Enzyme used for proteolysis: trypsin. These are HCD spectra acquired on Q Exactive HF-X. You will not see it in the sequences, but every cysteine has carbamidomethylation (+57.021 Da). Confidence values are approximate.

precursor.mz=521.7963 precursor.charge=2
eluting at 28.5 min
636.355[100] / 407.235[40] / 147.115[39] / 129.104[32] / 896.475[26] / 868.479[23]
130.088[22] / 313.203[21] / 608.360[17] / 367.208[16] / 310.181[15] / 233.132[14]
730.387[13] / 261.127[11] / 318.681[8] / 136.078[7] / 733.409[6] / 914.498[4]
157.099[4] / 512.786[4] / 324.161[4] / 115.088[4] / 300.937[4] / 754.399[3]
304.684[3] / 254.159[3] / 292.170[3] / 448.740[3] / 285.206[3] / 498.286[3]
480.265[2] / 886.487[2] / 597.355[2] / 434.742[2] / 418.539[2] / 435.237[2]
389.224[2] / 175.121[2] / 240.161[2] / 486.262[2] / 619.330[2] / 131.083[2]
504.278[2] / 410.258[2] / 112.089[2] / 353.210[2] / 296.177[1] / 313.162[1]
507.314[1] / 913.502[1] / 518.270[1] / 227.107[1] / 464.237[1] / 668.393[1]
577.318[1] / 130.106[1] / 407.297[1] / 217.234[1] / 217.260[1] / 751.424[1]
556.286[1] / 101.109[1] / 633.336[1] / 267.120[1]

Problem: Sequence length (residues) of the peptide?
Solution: It contains 9 residues.

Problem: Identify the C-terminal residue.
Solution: Lysine (K)

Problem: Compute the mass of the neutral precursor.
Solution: (m/z − 1.00728) × 2 = 1041.578 Da.

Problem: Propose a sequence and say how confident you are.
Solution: GVRPPEPYK (prob. 0.99)

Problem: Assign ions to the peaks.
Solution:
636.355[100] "b(6)" / 407.235[40] "y(3)" / 147.115[39] "y(1)" / 129.104[32] "a(2)" / 896.475[26] "b(8)" / 868.479[23] "y(7)-H2O"
130.088[22] "y(1)-NH3" / 313.203[21] "b(3)" / 608.360[17] "a(6)" / 367.208[16] "b(7)++" / 310.181[15] "y(2)" / 233.132[14] "int PY-CO"
730.387[13] "y(6)" / 261.127[11] "int PY" / 318.681[8] "b(6)++" / 136.078[7] "immonium Y" / 733.409[6] "b(7)" / 914.498[4] "n/a"
157.099[4] "b(2)" / 512.786[4] "prec-H2O++" / 324.161[4] "int PPE" / 115.088[4] "n/a" / 300.937[4] "n/a" / 754.399[3] "n/a"
304.684[3] "n/a" / 254.159[3] "b(5)++" / 292.170[3] "y(2)-H2O" / 448.740[3] "b(8)++" / 285.206[3] "a(3)" / 498.286[3] "n/a"
480.265[2] "int RPPE" / 886.487[2] "y(7)" / 597.355[2] "n/a" / 434.742[2] "y(7)-H2O++" / 418.539[2] "n/a" / 435.237[2] "y(7)-NH3++"
389.224[2] "y(3)-H2O" / 175.121[2] "n/a" / 240.161[2] "n/a" / 486.262[2] "n/a" / 619.330[2] "b(6)-NH3" / 131.083[2] "n/a"
504.278[2] "n/a" / 410.258[2] "b(4)" / 112.089[2] "immonium R-NH3" / 353.210[2] "n/a" / 296.177[1] "b(3)-NH3" / 313.162[1] "n/a"
507.314[1] "b(5)" / 913.502[1] "n/a" / 518.270[1] "y(4)-H2O" / 227.107[1] "int PE" / 464.237[1] "n/a" / 668.393[1] "n/a"
577.318[1] "n/a" / 130.106[1] "a(2) 13C" / 407.297[1] "n/a" / 217.234[1] "n/a" / 217.260[1] "n/a" / 751.424[1] "n/a"
556.286[1] "n/a" / 101.109[1] "immonium K" / 633.336[1] "y(5)" / 267.120[1] "n/a"